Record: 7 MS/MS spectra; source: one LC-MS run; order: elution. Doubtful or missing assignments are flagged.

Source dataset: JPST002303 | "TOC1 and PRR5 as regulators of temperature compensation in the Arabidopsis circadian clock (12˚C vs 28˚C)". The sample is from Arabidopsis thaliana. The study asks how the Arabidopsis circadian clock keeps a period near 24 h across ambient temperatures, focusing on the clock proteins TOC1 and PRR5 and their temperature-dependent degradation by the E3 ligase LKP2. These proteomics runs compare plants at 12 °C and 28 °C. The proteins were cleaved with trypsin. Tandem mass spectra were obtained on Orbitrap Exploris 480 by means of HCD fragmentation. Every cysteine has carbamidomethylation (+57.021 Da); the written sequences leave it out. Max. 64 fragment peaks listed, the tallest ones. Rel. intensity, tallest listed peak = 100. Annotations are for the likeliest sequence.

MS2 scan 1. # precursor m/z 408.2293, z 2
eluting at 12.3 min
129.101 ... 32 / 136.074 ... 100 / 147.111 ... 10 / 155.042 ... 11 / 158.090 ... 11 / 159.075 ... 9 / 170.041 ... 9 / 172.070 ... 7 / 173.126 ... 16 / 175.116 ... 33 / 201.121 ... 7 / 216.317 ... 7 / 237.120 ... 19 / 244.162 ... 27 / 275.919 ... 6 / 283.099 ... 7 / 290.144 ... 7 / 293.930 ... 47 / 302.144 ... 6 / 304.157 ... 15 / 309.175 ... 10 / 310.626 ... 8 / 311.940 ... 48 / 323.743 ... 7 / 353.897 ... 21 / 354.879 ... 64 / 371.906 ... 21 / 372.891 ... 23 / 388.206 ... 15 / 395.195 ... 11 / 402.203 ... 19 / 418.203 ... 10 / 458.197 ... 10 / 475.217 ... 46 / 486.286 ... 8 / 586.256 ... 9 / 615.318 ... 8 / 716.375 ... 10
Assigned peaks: 147.111 -> y(1) +K, 244.162 -> y(2) +P, 486.286 -> y(4) +IE, 716.375 -> y(6) +TE, 201.121 -> b(2) +VT, 129.101 -> y(1)-H2O, 173.126 -> a(2)
Peptide call: VTEIEPK - 60%; SLEIEPK - 20%

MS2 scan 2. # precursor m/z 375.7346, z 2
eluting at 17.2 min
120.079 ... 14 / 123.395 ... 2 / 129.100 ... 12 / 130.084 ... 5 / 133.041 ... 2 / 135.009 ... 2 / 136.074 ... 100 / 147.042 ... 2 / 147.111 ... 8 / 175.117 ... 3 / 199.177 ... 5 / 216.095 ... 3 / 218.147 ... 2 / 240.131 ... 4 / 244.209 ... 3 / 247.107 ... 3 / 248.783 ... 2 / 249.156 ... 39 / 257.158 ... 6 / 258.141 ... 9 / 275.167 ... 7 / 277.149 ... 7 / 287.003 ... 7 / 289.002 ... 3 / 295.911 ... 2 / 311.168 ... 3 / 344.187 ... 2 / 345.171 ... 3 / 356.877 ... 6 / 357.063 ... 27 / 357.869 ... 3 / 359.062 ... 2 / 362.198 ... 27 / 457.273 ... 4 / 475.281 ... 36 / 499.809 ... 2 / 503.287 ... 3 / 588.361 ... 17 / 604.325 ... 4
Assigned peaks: none
Peptide call: no peptide assigned

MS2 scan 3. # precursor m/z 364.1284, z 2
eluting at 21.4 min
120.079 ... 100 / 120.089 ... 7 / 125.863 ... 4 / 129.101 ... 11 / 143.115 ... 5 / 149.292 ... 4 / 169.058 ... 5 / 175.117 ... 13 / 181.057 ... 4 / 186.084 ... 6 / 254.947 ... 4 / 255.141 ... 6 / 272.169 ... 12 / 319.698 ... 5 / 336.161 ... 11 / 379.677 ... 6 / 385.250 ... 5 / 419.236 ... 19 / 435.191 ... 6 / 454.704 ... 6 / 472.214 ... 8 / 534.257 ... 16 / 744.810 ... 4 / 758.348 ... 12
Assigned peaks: none
Peptide call: unknown

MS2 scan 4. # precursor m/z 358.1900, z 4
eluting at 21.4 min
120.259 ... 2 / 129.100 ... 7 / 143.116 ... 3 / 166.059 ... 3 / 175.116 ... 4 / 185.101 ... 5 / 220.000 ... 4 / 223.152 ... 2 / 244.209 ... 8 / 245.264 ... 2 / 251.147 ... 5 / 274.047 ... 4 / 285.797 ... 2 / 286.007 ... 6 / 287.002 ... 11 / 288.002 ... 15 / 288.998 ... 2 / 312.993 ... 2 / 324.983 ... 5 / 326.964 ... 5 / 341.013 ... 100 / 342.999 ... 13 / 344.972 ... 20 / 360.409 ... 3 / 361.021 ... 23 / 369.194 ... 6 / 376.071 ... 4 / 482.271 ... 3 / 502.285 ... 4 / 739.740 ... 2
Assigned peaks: none
Peptide call: unassigned

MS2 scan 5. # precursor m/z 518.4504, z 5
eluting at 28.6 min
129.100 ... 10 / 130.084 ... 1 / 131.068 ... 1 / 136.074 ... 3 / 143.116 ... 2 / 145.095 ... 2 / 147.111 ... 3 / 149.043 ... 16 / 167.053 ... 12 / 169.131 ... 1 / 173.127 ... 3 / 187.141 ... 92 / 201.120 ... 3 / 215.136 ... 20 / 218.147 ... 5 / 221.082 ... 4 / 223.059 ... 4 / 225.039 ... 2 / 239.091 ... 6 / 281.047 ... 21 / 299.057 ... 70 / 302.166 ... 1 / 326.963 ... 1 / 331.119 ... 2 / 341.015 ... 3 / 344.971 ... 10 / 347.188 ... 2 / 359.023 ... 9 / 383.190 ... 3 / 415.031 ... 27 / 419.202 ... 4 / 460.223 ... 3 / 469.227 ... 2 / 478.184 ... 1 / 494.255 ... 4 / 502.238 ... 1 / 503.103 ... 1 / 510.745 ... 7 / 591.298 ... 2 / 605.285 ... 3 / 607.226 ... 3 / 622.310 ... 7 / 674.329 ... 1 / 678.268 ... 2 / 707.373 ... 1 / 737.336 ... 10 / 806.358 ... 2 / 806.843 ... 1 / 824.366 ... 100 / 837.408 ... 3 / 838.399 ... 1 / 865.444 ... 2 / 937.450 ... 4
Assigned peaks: none
Peptide call: none found

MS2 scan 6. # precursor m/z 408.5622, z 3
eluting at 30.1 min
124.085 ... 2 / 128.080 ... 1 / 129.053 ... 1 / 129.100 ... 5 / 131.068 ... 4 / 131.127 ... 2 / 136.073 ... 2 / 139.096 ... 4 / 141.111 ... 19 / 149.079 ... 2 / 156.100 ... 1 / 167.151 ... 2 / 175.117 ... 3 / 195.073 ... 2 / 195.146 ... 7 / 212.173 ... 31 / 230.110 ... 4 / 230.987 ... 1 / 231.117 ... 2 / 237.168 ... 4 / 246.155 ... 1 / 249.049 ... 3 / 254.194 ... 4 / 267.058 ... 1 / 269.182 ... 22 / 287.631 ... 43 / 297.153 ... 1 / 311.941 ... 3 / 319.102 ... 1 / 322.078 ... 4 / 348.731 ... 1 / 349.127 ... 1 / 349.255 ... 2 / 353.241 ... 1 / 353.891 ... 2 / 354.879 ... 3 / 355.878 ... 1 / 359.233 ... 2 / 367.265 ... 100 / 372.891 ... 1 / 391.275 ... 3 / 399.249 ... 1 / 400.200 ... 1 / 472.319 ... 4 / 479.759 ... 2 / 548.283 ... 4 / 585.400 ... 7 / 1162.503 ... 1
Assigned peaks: 175.117 -> y(1) +R, 479.759 -> y(7)²⁺, 548.283 -> y(8)²⁺ +H
Peptide call: KHNVRDWLR - 35%

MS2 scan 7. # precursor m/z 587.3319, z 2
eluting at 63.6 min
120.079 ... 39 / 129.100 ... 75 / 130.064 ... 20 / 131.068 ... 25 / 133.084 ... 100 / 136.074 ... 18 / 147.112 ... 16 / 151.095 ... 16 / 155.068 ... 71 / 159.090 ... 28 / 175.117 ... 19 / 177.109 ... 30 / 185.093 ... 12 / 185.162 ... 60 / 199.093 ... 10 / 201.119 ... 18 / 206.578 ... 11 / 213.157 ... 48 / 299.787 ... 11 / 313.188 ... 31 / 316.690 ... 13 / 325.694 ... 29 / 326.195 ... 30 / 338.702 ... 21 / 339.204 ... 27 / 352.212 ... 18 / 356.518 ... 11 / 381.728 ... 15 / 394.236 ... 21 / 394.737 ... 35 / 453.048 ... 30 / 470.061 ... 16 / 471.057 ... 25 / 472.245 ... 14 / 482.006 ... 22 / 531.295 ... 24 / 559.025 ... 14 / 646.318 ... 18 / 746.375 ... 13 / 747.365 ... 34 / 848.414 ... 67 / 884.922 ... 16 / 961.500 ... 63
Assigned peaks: 175.117 -> y(1) +R, 531.295 -> y(4) +VWA, 646.318 -> y(5) +D, 747.365 -> y(6) +T, 848.414 -> y(7) +T, 961.500 -> y(8) +I, 213.157 -> b(2) +VL, 472.245 -> y(8)-H2O²⁺, 185.162 -> a(2), 159.090 -> imm W
Peptide call: VLITTDVWAR - 85%
Intensity explained: 30%; Backbone bonds with an ion: 6 of 9; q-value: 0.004; Stretches of unproven order: V1-L2, V7-A9